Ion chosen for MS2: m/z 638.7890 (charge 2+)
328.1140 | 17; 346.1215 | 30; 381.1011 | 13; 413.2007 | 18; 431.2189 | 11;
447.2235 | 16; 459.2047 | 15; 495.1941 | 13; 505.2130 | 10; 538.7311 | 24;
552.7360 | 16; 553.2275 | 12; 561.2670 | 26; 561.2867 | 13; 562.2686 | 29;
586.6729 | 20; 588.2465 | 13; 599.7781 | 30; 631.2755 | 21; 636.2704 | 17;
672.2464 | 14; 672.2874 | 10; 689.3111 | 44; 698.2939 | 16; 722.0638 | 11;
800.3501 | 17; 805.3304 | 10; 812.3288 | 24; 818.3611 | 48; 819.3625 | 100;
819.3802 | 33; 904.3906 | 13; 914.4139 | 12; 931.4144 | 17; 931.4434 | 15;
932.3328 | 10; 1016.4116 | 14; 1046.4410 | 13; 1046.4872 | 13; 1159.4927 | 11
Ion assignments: 447.22 y4 | 561.27 y5 | 689.31 y6 | 818.36 y7 | 931.44 y8 | 1046.49 y9 | 346.12 b3 | 459.20 b4 | 588.25 b5 | 1016.41 b9 | 672.29 y6-17 | 800.35 y7-18 | 914.41 y8-17 | 328.11 b3-18 | 698.29 b6-18 | 812.33 b7-18
Ranking:
1. ETDLEQNDANK (0.99)
PTMs: none
Error: +4.4 ppm
Bonds covered: 7 of 10
Protein match: Lipoprotein (SAMN05444388_105153, A0A1M5NWZ3)
Location: 66-76
Species: Flavobacterium johnsoniae
Measured neutral mass: 1275.563 Da
Termini: one end was not made by the enzyme
Stretches of unproven order: E1-T2, D8-A9, N10-K11

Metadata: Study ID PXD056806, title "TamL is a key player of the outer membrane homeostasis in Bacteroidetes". The material is from Flavobacterium johnsoniae. Experimental condition: medium: CYE medium. Peptides were generated by digestion with trypsin. Instrument for these spectra: timsTOF Pro.